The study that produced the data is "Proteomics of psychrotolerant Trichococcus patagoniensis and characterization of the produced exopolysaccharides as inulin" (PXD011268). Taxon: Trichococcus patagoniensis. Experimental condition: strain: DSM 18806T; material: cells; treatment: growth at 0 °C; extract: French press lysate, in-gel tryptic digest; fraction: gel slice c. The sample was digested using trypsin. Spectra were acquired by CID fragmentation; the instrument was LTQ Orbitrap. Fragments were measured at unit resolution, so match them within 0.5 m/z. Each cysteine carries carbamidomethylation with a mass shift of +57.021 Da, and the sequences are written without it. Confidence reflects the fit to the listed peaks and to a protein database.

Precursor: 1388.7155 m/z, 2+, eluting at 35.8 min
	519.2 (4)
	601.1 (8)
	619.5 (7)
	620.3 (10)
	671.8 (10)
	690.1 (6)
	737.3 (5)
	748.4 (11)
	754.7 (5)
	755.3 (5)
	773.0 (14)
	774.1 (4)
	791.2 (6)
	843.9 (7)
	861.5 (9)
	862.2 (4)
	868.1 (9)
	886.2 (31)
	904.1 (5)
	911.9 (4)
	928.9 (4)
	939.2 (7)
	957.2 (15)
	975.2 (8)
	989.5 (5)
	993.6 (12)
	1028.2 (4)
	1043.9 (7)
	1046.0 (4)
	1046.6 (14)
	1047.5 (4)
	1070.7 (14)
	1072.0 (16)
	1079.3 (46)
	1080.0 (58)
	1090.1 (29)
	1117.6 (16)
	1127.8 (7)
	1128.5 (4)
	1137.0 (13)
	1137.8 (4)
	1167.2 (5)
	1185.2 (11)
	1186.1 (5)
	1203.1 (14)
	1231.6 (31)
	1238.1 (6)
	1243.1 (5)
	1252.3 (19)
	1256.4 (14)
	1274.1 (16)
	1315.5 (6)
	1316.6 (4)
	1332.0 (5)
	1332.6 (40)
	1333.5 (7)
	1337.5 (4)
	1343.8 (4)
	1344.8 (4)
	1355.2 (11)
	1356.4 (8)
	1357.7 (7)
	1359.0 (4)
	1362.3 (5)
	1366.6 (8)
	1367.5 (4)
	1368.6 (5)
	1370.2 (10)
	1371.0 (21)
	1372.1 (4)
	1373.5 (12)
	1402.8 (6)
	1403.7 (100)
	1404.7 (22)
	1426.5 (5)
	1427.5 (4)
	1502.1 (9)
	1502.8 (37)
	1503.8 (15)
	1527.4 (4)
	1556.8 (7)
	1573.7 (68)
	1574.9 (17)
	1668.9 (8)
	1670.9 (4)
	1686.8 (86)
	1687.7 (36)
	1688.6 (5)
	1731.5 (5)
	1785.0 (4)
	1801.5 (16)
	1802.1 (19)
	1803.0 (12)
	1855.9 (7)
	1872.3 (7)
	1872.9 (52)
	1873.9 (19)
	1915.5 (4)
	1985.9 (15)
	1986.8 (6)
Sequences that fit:
1. SGETEDATIADIAVATNAGQIKTGSLSR	very strong
Modifications: none | Molecular formula: C114H194N34O46 | Mass error: +10.0 ppm | Cleavages seen: 20 of 27 | Taxon: Trichococcus patagoniensis | Neutral mass: 2775.416 Da | Residues the ladder does not order: S1-E3, T4-E5, G24-R28
Annotation: 519.2 is y(5), 601.1 is b(6)-H2O, 620.3 is y(6), 690.1 is b(7), 748.4 is y(7), 791.2 is b(8), 843.9 is y(17)(2+), 861.5 is y(8), 886.2 is b(9)-H2O, 957.2 is b(10)-H2O, 975.2 is b(10), 989.5 is y(9), 993.6 is y(20)(2+), 1046.6 is y(10), 1047.5 is y(10) iso1, 1080.0 is y(22)(2+), 1090.1 is b(11), 1117.6 is y(11), 1137.0 is y(23)(2+), 1231.6 is y(12), 1252.3 is y(25)(2+), 1256.4 is b(13)-H2O, 1332.6 is y(13), 1333.5 is y(13) iso1, 1373.5 is b(14), 1403.7 is y(14), 1404.7 is y(14) iso1, 1426.5 is b(15)-H2O, 1427.5 is b(15)-H2O iso1, 1502.8 is y(15), 1503.8 is y(15) iso1, 1556.8 is y(16)-NH3, 1573.7 is y(16), 1574.9 is y(16) iso1, 1668.9 is y(17)-H2O, 1686.8 is y(17), 1687.7 is y(17) iso1, 1785.0 is y(18)-NH3, 1802.1 is y(18), 1803.0 is y(18) iso1, 1855.9 is y(19)-NH3, 1872.9 is y(19), 1873.9 is y(19) iso1, 1985.9 is y(20), 1986.8 is y(20) iso1